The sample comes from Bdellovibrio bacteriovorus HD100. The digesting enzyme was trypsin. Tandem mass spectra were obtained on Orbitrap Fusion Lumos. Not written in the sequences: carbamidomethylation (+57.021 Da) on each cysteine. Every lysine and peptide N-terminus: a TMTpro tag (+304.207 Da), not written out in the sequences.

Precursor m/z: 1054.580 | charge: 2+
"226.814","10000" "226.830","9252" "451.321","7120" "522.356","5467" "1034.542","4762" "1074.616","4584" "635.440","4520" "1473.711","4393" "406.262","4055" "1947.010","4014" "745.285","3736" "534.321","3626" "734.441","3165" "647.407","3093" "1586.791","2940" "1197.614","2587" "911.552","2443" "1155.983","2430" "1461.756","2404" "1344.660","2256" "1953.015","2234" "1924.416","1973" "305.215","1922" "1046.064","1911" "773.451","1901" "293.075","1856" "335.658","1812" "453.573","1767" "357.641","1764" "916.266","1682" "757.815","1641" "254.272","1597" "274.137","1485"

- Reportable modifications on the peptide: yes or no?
  No, none.

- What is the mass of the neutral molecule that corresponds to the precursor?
  2107.145 Da. Working: subtract the proton mass 1.00728 from the m/z, then multiply by 2.

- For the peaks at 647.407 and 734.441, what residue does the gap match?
  The gap equals 87.034 and corresponds to serine (S), which has a residue mass of 87.032.

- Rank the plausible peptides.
  * TQLSGQDYFELAK	99%

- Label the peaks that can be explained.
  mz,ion
305.215,whole tag
406.262,b1
451.321,y1
522.356,y2
534.321,b2
635.440,y3
647.407,b3
734.441,b4
773.451,b5-H2O
911.552,y5
1034.542,b7
1046.064,precursor-NH3++
1074.616,y6
1197.614,b8
1344.660,b9
1461.756,y10
1473.711,b10
1586.791,b11

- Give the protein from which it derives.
  Putative exonuclease (Bd3140, Q6MIL5), residues 490 to 502.

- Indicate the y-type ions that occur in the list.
  y1, y2, y3, y5, y6 and y10.

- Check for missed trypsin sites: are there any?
  No.

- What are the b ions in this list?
  b1, b2, b3, b4, b7, b8, b9, b10 and b11.